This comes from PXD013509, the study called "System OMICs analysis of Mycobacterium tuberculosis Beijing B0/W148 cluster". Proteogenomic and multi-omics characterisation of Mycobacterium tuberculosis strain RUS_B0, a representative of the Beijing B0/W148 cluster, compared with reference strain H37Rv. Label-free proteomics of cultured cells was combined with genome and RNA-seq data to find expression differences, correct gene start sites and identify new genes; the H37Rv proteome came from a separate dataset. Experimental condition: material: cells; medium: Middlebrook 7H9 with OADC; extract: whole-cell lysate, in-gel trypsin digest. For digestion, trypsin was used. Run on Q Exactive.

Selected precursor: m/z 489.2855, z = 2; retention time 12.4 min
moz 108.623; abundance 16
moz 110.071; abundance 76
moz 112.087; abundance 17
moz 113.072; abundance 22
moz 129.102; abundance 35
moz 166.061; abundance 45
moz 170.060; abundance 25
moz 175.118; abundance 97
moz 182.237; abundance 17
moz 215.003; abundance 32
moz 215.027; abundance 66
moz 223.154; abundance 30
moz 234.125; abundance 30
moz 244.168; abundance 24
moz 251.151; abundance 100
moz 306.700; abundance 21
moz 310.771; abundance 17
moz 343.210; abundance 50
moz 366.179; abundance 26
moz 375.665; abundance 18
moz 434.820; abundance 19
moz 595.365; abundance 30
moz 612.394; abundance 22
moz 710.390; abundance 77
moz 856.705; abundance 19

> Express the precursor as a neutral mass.
From (m/z − 1.00728) × 2 we get 976.556 Da.

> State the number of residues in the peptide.
8 amino acid residues.

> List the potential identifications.
1. LHDLRPAR | 0.98

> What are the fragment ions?
251.151 → b(2)
175.118 → y(1)
710.390 → y(6)-NH3
110.071 → Imm-H
343.210 → y(3)
223.154 → a(2)
595.365 → y(5)-NH3
366.179 → b(3)
612.394 → y(5)
306.700 → y(5)²⁺
112.087 → Imm-R-NH3